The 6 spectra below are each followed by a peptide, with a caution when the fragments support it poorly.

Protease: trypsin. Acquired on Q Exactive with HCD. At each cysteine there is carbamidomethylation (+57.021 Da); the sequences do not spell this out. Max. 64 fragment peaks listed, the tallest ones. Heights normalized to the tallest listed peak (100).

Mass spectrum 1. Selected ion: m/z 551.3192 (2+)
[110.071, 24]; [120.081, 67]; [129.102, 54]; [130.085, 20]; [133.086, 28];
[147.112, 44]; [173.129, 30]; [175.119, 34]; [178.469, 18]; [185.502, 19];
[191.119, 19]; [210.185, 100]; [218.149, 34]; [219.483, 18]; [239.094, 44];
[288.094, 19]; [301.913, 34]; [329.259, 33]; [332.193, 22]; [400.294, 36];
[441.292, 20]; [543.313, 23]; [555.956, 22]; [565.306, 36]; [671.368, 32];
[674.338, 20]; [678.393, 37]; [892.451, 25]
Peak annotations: no assignments
Match: unidentified

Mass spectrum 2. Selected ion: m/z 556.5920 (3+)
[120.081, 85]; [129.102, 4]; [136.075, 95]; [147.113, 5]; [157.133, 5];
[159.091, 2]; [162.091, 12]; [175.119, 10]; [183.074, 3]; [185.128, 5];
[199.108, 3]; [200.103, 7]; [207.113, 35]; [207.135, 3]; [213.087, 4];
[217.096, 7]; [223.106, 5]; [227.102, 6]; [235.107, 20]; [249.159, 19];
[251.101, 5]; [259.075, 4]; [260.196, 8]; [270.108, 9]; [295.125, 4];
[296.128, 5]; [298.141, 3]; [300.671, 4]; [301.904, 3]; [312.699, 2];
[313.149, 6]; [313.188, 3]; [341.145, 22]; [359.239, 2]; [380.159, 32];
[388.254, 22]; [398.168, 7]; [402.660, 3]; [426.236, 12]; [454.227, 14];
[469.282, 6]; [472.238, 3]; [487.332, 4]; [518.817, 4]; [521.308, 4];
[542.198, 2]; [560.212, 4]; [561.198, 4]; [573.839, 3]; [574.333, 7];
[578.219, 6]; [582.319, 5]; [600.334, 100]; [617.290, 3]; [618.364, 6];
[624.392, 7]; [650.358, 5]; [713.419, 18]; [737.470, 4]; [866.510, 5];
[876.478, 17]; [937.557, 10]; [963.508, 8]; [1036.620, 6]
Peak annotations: no assignments
Match: unassigned

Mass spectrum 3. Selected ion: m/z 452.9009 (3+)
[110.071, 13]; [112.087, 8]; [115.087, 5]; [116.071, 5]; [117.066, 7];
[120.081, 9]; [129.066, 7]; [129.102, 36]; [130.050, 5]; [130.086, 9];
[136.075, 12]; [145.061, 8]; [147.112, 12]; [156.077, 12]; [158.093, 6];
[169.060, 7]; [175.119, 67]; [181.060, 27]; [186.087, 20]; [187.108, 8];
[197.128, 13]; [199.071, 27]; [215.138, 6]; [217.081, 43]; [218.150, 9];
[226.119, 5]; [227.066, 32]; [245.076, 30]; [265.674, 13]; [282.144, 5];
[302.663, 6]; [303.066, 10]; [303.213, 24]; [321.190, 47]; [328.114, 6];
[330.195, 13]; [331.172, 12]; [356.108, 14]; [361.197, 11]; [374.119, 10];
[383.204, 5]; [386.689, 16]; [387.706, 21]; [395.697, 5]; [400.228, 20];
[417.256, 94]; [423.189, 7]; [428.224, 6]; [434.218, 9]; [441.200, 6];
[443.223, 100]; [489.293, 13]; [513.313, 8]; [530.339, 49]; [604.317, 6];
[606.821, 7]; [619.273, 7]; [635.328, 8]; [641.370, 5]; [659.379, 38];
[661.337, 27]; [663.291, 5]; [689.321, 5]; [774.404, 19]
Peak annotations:
  129.102 y1-H2O
  147.112 y1
  130.086 y1-NH3
  218.150 y2
  112.087 imm. R-NH3
  635.328 y11 2+
  145.061 b2
  117.066 a2
  606.821 y10 2+
Match: SGNRPQEIEQAK (45%) or something else (55%)

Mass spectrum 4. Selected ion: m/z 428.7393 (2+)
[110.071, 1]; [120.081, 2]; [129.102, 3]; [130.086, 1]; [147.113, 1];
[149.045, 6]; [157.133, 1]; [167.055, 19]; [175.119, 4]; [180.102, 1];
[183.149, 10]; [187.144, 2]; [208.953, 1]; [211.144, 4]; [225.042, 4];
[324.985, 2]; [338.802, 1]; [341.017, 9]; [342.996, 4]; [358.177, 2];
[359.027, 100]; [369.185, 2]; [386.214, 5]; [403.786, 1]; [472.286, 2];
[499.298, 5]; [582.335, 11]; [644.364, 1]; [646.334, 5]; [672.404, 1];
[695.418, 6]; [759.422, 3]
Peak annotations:
  582.335 y5-CH4SO
  183.149 a2
  695.418 y6-CH4SO
  386.214 y3
  646.334 y5
  499.298 y4
  175.119 y1
  211.144 b2
  759.422 y6
  358.177 b3
  369.185 y3-NH3
Match: PLM(ox)LPNR (90%)
Intensity explained: 25%

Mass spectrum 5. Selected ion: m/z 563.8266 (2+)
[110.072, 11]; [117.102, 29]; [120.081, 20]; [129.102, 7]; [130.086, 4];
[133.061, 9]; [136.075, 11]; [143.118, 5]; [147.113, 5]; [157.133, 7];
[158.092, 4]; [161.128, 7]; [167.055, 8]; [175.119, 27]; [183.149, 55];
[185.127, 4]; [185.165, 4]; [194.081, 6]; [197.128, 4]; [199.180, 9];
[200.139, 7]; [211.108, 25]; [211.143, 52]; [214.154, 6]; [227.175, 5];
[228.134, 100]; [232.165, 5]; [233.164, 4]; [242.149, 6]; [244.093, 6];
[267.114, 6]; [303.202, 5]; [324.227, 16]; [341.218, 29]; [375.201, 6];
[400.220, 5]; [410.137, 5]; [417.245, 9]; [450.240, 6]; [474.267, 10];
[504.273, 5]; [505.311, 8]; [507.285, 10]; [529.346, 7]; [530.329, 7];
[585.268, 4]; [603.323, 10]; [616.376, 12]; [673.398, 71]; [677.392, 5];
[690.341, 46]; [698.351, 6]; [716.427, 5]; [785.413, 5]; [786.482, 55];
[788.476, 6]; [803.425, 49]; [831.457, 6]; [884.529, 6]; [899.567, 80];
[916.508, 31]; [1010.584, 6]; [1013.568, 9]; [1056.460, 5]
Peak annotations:
  183.149 a2
  211.143 b2
  803.425 y7
  690.341 y6
  916.508 y8
  175.119 y1
  324.227 b3
  474.267 y4
  507.285 y9 2+
  1013.568 y9
  450.240 y8-NH3 2+
  375.201 y3
  785.413 y7-H2O
  158.092 y1-NH3
Match: LPLLSEVAER (98%)
Intensity explained: 32%

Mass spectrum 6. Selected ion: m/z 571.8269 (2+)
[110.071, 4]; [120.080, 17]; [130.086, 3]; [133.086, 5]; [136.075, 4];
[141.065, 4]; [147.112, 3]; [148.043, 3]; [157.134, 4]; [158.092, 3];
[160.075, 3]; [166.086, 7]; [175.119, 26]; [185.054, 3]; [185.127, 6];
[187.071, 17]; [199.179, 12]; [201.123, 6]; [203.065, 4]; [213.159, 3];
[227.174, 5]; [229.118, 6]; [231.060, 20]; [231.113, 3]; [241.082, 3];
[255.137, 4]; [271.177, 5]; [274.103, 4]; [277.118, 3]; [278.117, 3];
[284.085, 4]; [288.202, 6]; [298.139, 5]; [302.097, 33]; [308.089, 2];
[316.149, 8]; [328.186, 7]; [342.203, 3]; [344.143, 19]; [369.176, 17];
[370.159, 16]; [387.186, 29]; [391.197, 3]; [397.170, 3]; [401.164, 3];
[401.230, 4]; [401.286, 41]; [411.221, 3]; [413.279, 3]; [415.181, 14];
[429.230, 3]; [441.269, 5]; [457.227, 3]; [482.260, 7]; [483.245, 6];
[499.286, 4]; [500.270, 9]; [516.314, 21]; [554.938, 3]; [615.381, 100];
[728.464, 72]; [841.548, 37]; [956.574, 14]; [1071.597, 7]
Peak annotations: no assignments
Match: not identified